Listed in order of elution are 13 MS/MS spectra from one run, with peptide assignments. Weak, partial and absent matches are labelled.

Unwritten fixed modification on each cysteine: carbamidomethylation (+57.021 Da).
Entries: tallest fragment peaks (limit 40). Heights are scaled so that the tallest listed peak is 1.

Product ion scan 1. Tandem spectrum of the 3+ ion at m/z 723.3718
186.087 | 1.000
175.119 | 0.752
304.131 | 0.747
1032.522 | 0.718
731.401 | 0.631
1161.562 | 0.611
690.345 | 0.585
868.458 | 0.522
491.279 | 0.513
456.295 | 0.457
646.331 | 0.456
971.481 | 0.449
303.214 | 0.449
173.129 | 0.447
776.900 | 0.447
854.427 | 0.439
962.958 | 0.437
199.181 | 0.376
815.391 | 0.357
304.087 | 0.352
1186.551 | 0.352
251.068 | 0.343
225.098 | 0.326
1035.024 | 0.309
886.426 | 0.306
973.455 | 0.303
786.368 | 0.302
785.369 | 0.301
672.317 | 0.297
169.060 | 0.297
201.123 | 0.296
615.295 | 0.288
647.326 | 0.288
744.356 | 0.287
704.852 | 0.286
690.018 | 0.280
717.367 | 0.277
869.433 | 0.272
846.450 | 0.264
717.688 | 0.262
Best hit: VSEDAIKQEADLHADIEKR with an M+1 precursor - very likely, 90%
PTMs: none
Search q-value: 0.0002
Labelled peaks: 175.119: y1, 731.401: y6, 868.458: y7, 491.279: y8++, 303.214: y2, 776.900: y13++, 854.427: b8-NH3, 1186.551: b11, 615.295: b6, 717.367: parent-NH3+++

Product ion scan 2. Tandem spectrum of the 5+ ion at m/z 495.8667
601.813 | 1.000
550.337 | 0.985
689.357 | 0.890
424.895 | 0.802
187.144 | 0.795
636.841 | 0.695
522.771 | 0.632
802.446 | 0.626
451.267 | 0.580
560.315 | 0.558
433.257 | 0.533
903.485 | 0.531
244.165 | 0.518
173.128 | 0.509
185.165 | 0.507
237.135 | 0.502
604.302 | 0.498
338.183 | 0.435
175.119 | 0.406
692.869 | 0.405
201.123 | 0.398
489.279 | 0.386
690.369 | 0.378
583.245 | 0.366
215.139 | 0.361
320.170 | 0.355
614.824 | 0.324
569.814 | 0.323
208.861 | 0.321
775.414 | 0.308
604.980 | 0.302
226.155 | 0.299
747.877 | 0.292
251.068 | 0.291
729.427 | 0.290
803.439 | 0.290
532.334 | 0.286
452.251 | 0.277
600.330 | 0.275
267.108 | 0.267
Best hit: VHTIVISTQHEPDITLEEQRK with an M+2 precursor - very likely, 95%
PTMs: none
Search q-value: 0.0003
Labelled peaks: 550.337: b5, 689.357: y5, 187.144: internal-TI-CO, 802.446: y6, 451.267: b4, 560.315: y4, 433.257: b4-H2O, 903.485: y7, 173.128: internal-IS-CO, 237.135: b2, 604.302: y15+++, 338.183: b3, 201.123: internal-IS, 215.139: internal-TI, 320.170: b3-H2O, 614.824: y10++, 747.877: y12++, 452.251: y7++, 267.108: internal-HE

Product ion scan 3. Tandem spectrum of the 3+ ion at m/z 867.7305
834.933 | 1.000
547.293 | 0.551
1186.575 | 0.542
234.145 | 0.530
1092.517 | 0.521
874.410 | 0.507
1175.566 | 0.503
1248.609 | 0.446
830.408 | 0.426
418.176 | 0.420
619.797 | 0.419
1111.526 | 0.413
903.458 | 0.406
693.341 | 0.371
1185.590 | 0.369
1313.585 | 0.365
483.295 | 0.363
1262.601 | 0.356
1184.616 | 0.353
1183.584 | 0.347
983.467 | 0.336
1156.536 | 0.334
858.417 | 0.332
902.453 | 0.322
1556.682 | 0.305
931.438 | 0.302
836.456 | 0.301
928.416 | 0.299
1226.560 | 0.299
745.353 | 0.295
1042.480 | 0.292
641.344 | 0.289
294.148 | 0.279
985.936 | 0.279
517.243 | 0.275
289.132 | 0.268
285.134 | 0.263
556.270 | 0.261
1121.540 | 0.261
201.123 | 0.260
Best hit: CKEVIDWLDQSDGASKEEFESK with an M+1 precursor - near certain, 99%
PTMs: only the fixed ones
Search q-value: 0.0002
Labelled peaks: 234.145: y2, 418.176: b3, 1111.526: y10, 1313.585: y12, 983.467: y8, 1156.536: y20++, 1556.682: y14, 931.438: b7, 928.416: y16++, 1226.560: y11, 745.353: b6, 1042.480: y18++, 985.936: y17++, 517.243: b4, 289.132: b2, 556.270: y10++

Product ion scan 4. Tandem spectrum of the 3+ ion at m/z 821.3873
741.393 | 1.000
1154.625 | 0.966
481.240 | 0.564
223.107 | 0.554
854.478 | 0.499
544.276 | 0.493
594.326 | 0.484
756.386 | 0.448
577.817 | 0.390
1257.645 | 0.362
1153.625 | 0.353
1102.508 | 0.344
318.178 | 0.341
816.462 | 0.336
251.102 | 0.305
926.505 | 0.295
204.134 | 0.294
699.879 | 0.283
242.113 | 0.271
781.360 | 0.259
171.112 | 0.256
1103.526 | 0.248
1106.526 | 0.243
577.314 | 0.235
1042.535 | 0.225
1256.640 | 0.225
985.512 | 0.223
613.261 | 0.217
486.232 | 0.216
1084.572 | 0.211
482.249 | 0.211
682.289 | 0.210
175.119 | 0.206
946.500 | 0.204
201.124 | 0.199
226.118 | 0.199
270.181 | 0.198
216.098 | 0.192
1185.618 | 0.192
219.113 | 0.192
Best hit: YSPNGEHFVSGGADGMIFLYNGK with an M+2 precursor - likely, 80%; alternatively YSPN(+0.98)GEHFVSGGADGMIFLYNGK with an M+1 precursor - long shot, 10%
Labelled peaks under the best match: 741.393: y6, 481.240: y4, 223.107: a2, 854.478: y7, 594.326: y5, 318.178: y3, 251.102: b2, 204.134: y2, 1042.535: y9, 985.512: y8

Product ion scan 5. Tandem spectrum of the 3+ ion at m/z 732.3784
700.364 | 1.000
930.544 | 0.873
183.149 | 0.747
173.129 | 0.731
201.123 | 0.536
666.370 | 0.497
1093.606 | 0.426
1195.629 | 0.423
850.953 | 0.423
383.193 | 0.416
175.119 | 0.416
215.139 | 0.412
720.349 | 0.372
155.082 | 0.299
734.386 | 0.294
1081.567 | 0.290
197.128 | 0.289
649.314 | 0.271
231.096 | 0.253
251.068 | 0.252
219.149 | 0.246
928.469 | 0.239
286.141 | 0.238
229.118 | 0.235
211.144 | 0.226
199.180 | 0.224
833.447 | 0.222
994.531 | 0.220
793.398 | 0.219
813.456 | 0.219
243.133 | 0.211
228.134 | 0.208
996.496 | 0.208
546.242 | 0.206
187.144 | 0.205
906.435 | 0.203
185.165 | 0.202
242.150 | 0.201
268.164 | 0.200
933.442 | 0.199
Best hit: TELTYYVQPGLDLPAEQQK with an M+2 precursor - very likely, 85%
PTMs: none
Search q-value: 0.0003
Labelled peaks: 700.364: y6, 1195.629: y11, 1081.567: y10-NH3, 231.096: b2, 928.469: y8, 813.456: y7

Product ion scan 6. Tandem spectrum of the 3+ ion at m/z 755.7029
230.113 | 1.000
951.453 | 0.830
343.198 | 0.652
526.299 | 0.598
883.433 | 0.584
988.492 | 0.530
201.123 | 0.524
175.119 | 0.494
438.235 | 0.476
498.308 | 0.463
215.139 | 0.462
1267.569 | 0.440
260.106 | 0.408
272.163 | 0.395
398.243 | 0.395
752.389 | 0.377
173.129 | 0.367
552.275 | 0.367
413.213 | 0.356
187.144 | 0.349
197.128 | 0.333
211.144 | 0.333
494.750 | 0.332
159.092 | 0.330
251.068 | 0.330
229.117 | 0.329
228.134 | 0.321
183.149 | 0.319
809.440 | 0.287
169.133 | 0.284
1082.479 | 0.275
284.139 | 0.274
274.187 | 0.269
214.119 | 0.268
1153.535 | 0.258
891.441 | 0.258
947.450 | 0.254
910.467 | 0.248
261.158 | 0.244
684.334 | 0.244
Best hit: VCQVLELQSLM(+15.99)DNLSEDVR with an M+1 precursor - toss-up, 50%
Labelled peaks: 175.119: y1, 260.106: b2, 274.187: y2, 947.450: y8

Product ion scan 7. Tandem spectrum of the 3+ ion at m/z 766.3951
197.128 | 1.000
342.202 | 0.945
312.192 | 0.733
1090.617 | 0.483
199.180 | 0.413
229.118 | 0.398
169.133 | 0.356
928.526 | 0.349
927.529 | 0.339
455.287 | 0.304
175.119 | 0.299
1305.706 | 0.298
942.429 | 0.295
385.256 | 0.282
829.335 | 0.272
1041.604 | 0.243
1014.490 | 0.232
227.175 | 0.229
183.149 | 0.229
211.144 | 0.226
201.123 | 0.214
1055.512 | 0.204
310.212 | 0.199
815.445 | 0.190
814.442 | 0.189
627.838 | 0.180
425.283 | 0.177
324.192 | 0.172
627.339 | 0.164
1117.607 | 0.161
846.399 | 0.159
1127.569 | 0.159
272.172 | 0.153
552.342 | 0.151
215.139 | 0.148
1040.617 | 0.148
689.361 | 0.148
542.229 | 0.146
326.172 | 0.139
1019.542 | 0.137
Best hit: IPESGAQYPALLLLTADHDDR with an M+2 precursor - very likely, 90%
PTMs: none
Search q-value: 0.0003
Labelled peaks: 312.192: a3, 175.119: y1, 942.429: y8, 829.335: y7, 1014.490: b10, 183.149: a2, 211.144: b2, 1055.512: y9, 846.399: b8, 1127.569: b11, 542.229: y4

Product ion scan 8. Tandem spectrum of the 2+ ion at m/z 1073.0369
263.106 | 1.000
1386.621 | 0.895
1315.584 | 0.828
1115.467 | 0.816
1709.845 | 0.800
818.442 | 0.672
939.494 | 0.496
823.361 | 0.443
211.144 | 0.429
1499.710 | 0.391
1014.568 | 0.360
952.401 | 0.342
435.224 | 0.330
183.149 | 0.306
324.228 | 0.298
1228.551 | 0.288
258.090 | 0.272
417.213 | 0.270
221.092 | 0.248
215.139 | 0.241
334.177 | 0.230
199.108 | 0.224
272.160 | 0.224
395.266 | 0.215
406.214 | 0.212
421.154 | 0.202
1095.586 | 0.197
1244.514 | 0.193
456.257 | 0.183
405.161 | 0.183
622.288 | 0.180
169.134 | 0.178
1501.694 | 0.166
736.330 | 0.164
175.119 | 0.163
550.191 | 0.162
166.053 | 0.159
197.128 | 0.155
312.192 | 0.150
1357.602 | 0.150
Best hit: YGITPLLASIYESNTDCVK with an M+1 precursor - near certain, 99%
PTMs: only the fixed ones
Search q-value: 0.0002
Labelled peaks: 1386.621: y12, 1315.584: y11, 1115.467: y9, 1709.845: y15, 823.361: y7, 211.144: internal-PL, 1499.710: y13, 952.401: y8, 435.224: b4, 183.149: internal-PL-CO, 324.228: internal-PLL, 1228.551: y10, 417.213: b4-H2O, 221.092: b2, 215.139: internal-IT, 334.177: b3, 199.108: internal-TP, 272.160: internal-GIT, 395.266: internal-PLLA, 406.214: y3, 622.288: y5, 736.330: y6, 197.128: internal-IT-H2O, 312.192: internal-ITP

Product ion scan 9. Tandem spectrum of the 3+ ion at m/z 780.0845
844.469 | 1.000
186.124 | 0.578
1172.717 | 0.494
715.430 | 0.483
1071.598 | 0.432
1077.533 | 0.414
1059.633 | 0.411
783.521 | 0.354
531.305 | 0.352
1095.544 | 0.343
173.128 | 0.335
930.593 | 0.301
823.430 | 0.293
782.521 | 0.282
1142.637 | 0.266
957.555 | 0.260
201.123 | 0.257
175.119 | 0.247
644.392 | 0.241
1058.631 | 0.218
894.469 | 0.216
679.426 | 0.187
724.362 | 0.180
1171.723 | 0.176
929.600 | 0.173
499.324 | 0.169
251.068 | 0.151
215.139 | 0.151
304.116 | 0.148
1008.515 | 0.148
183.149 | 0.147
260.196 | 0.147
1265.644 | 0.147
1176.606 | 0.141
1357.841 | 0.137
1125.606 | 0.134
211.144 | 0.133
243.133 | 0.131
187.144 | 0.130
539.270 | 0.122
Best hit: DTSLGHLVAGGSVANIEAIWVAR with an M+2 precursor - near certain, 99%
PTMs: none
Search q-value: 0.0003
Labelled peaks: 844.469: y7, 715.430: y6, 1071.598: y9, 1077.533: b12-H2O, 531.305: y4, 1095.544: b12, 173.128: internal-SL-CO, 823.430: b8, 1142.637: y10, 957.555: y8, 201.123: internal-SL, 175.119: y1, 644.392: y5, 894.469: b9, 724.362: b7, 215.139: internal-IE-CO, 304.116: b3, 1008.515: b11, 1265.644: b14, 1176.606: b13-H2O, 1125.606: y10-NH3, 243.133: internal-IE, 539.270: b12-H2O++

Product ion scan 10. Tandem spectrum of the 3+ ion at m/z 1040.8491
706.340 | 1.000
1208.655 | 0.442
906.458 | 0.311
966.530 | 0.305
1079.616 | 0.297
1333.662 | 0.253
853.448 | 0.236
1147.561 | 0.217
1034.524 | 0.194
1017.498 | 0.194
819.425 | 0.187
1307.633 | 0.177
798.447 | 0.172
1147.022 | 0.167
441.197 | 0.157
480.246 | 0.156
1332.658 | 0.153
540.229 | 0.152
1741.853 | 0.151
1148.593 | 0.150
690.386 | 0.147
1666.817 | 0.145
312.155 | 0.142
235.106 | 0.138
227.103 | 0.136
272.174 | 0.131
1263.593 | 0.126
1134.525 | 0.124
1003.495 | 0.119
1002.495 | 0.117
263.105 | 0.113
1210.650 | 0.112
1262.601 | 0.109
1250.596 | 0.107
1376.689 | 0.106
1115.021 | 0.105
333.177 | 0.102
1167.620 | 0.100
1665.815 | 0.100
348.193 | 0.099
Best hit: KGYEVLYLIEPVDEYCIQSLPEFEGK with an M+2 precursor - very likely, 90%
PTMs: only the fixed ones
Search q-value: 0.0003
Labelled peaks: 706.340: y6, 1208.655: b10, 906.458: y8, 966.530: b8, 1079.616: b9, 853.448: b7, 1034.524: y9, 1017.498: y9-NH3, 819.425: y7, 1307.633: y11, 441.197: internal-EPVD, 480.246: y4, 690.386: b6, 312.155: internal-PVD, 227.103: internal-EP, 1376.689: y23-H2O++, 333.177: y3

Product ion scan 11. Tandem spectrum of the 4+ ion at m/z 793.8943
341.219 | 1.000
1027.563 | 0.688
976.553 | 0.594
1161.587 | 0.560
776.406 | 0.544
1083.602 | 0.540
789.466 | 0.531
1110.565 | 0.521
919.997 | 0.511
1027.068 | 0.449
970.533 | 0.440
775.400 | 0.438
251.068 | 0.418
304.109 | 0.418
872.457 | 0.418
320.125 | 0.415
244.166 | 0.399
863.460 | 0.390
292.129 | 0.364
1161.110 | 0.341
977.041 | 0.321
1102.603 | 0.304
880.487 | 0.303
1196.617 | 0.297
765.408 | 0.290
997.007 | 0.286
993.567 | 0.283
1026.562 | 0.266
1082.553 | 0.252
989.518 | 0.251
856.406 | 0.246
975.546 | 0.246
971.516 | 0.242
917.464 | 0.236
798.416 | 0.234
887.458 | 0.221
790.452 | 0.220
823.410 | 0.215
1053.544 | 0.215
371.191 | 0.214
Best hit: N(+0.98)GFFGVSAATGGLADDHDVLSFITHSLTPPK - very likely, 90%
PTMs: deamidation on N1
Labelled peaks: 341.219: y3, 976.553: y9-NH3, 1110.565: y21++, 320.125: b3, 244.166: y2, 863.460: y8-NH3, 292.129: a3, 1161.110: y22++, 880.487: y8, 1196.617: y23++, 997.007: y18++, 993.567: y9, 975.546: y9-H2O, 1053.544: y19++

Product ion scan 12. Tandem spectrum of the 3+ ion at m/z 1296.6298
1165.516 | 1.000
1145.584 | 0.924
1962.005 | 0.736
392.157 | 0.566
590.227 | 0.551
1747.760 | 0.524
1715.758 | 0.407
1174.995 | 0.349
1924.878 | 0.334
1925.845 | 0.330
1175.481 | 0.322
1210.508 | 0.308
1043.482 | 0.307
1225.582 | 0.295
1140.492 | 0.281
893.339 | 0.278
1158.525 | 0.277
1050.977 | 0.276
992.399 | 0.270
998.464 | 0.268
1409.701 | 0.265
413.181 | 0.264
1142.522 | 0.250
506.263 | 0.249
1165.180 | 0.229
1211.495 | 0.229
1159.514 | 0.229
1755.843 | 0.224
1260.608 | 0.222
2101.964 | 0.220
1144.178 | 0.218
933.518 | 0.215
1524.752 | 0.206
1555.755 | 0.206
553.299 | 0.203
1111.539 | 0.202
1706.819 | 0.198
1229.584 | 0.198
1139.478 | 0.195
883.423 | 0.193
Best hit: AHAPDASFFVDAM(+15.99)SSFGAVPLNLDLANIDFMVSSANK with an M+2 precursor - very likely, 90%
PTMs: oxidation on M13
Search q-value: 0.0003
Labelled peaks: 1962.005: y18, 1924.878: b19, 1043.482: b10, 1225.582: y11, 1140.492: b11-H2O, 1158.525: b11, 998.464: y9, 1409.701: y13, 506.263: y5, 1524.752: y14, 553.299: internal-PLNLD, 1111.539: y10, 883.423: y8

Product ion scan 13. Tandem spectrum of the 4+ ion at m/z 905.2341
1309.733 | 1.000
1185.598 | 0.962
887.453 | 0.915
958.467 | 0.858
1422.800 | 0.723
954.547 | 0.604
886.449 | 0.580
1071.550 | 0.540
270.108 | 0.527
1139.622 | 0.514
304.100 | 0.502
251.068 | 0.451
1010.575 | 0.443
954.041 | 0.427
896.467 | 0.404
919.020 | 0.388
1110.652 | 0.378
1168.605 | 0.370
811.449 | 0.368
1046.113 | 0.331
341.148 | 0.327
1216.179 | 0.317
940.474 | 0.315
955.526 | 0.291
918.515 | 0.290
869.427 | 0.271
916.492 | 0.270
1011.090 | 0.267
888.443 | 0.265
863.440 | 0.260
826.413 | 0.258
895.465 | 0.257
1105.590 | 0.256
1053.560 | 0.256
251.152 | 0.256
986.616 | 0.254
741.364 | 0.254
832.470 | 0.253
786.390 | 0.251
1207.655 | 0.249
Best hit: LPSGLGCTTALNPDGAALATAQILGLSDHVVWGIVK with an M+2 precursor - very likely, 85%
PTMs: only the fixed ones
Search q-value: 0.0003
Labelled peaks: 1309.733: y12, 1185.598: b12, 958.467: b10, 1422.800: y13, 954.547: y18++ M+1, 1071.550: b11, 270.108: internal-PDG, 1139.622: y10, 1010.575: y19++, 954.041: y18++, 919.020: y17++ M+1, 1046.113: y20++, 341.148: internal-PDGA, 1216.179: y24++, 940.474: b10-H2O, 918.515: y17++, 869.427: b9-H2O, 1053.560: b11-H2O, 832.470: y15++, 786.390: b8, 1207.655: y24-NH3++

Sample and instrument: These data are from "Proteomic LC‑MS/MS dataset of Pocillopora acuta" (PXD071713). Sample from Pocillopora acuta. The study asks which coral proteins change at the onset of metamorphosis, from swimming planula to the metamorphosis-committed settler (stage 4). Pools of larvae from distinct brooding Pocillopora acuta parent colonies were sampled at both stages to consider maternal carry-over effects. Conditions of this sample: material: whole larvae (pool of 10); time: stage 4 settler. Digestion: trypsin. Spectra were recorded on Q Exactive HF using HCD fragmentation.